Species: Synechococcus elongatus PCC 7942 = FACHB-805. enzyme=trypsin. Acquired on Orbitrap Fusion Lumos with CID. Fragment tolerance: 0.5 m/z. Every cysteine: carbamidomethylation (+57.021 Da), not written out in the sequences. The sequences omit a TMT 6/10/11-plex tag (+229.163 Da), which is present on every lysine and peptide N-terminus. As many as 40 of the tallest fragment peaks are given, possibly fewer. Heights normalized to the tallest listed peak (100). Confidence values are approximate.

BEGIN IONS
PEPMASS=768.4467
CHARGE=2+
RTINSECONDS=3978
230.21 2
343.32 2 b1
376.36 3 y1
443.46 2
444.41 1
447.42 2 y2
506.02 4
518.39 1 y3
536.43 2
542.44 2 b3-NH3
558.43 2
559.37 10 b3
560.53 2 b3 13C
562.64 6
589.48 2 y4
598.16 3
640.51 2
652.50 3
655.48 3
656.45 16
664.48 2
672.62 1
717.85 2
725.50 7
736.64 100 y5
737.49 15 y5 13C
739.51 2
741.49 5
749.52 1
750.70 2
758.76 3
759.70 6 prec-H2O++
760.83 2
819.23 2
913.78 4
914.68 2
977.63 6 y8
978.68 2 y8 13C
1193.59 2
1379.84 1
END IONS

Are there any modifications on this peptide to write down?
Yes, this peptide carries oxidation on M7.

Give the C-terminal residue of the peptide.
K, lysine.

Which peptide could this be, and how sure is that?
ITDGALM[+15.9949]AAAK
Confidence in the match: 0.99
Next best: -

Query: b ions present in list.
b1 and b3.

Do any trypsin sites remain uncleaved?
The peptide contains none.